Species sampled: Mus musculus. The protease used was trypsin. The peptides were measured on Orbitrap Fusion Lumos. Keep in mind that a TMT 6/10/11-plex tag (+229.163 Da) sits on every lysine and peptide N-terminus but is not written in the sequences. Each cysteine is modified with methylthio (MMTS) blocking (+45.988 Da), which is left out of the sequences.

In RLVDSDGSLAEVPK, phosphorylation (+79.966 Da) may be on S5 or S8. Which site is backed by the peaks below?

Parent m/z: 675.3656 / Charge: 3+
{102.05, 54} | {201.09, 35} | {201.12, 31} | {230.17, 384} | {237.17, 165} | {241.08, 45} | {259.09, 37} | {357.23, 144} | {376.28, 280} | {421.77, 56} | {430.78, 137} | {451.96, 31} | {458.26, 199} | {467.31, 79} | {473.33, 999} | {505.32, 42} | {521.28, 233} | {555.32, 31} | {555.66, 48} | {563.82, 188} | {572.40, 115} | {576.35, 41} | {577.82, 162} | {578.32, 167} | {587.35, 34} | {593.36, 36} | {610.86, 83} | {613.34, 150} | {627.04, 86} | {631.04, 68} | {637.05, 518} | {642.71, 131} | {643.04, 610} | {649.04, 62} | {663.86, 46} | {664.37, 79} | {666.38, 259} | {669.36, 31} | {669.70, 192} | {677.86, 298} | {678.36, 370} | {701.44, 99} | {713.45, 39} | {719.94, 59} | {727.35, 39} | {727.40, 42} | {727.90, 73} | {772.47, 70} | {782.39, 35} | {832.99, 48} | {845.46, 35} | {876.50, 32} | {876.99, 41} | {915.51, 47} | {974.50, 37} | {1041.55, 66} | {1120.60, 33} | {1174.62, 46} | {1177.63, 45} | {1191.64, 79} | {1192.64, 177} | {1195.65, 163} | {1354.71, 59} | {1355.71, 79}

S8 is the site: RLVDSDGS(ph)LAEVPK. The fragment evidence, b6^2 at 458.26 and b6 at 915.51, agrees with S8 but not with S5.

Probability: 0.99
Fragment ions: y1 +K 376.28 | y2 +P 473.33 | y2^2 237.17 | y3 +V 572.40 | y4 +E 701.44 | y5 +A 772.47 | b4 713.45 | b4^2 357.23 | b6 +SD 915.51 | b6^2 458.26 | y9-H3PO4^2 563.82 | b8-H3PO4 1041.55 | b8-H3PO4^2 521.28 | b9-H3PO4^2 577.82 | b10-H3PO4^2 613.34 | b11-H3PO4 1354.71 | b11-H3PO4^2 677.86 | b12-H3PO4^2 727.40 | prec-H3PO4^3 642.71 | prec-H2O^3 669.36 | internal AE 201.09 | immonium E 102.05 | tag ion 230.17 | b9-H3PO4^2 M+1 578.32 | b11-H3PO4^2 M+1 678.36 | b12-H3PO4^2 M+1 727.90 | b11-H3PO4 M+1 1355.71